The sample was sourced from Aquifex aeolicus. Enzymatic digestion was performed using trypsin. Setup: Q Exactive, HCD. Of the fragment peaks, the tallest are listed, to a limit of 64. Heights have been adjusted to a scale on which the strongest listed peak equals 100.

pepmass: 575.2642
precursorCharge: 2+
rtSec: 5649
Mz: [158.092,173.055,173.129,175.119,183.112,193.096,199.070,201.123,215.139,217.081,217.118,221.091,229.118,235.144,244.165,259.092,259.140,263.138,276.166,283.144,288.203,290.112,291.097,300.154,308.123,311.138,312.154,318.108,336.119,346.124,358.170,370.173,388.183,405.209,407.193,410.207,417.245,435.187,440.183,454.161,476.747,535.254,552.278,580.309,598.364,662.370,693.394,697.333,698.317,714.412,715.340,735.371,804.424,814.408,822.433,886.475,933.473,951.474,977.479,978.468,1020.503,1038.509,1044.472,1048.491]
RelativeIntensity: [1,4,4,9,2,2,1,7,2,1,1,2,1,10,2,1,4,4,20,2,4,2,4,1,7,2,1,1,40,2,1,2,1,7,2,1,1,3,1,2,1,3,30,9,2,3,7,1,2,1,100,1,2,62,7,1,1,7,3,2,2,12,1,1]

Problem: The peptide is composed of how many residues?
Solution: Residue count: 9.

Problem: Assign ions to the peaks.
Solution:
m/z 175.119: y1
m/z 276.166: y2
m/z 405.209: y3
m/z 552.278: y4
m/z 715.340: y5
m/z 358.170: y5^2+
m/z 814.408: y6
m/z 977.479: y7
m/z 173.055: b2
m/z 336.119: b3
m/z 435.187: b4
m/z 158.092: y1-NH3
m/z 259.140: y2-NH3
m/z 388.183: y3-NH3
m/z 535.254: y4-NH3
m/z 697.333: y5-H2O
m/z 698.317: y5-NH3
m/z 318.108: b3-H2O
m/z 308.123: a3
m/z 407.193: a4
m/z 193.096: int GY-CO
m/z 221.091: int GY
m/z 235.144: int YV-CO
m/z 263.138: int YV
m/z 283.144: int YF-CO
m/z 311.138: int YF
m/z 410.207: int VYF
m/z 440.183: int YFE

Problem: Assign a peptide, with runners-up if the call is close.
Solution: DGYVYFETR
Estimated confidence: secure, 99%
Runners-up: none found

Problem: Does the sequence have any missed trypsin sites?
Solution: It has none.

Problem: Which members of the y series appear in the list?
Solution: y1, y2, y3, y4, y5, y6 and y7.

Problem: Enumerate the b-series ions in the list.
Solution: b2, b3 and b4.

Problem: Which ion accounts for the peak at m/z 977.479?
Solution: Ion: y7. m/z: 977.479. Corresponds to the last 7 residues (YVYFETR), charge 1+.